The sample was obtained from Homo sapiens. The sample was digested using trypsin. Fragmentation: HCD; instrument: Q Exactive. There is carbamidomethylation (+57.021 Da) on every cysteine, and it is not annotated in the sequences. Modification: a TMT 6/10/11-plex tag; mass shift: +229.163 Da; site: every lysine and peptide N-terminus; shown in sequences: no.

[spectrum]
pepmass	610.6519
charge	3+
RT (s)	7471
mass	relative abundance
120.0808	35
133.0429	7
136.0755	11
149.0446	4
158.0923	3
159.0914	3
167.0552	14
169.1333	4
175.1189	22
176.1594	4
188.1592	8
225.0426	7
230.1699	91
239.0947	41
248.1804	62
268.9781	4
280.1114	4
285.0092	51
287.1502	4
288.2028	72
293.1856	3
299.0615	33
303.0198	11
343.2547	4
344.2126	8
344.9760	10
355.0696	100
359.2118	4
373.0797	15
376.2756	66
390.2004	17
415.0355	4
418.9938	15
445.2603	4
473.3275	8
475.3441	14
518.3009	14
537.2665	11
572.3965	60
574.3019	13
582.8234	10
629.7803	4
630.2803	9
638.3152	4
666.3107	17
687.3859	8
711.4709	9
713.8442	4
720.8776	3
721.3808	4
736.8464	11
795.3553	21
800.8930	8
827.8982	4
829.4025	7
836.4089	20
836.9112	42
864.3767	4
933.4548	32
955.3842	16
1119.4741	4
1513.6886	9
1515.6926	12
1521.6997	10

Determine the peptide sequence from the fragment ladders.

Converting the precursor at m/z 610.6519 (3+) to neutral mass gives 1828.934 Da.

y ions read from the C-terminal end; the starting point is water plus a proton (19.018):
y1 376.2756: +357.2578 = K(+229.16)
y2 475.3441: +99.0685 = V
y3 572.3965: +97.0524 = P
Remaining mass between the last y ion and MH+: 1257.54 = residues left unassigned

The b-ion series, read from the N-terminus, with a start of 1.007 (one proton):
b1 390.2004: +389.1931 = C(+57.02) with the terminal +229.16
b2 537.2665: +147.0661 = F
b3 666.3107: +129.0442 = E
b4 795.3553: +129.0446 = E
b5 955.3842: +160.0289 = C(+57.02)

Joining the ladders at b 955.3842 and y 572.3965: 303.17 = perhaps F + R (order unknown)

That gives CFEEC{303.17}PVK; these steps do not settle the rest.

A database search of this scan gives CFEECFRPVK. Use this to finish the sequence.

303.17: FR, 303.170 by calculation
Whole peptide: calculated 1828.937 Da, measured 1828.934.

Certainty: almost certain
Marked peaks: 230.1699 [intact tag]; 376.2756 [y1+]; 572.3965 [y3+]; 120.0808 [imm F]; 795.3553 [b4+]; 666.3107 [b3+]; 390.2004 [b1+]; 955.3842 [b5+]; 518.3009 [y6++]; 475.3441 [y2+]; 537.2665 [b2+]; 582.8234 [y7++]; 711.4709 [y4-NH3+]; 133.0429 [imm C(cam)]; 638.3152 [a3+]; 629.7803 [b7++]; 721.3808 [y9++ iso1]; 720.8776 [y9++]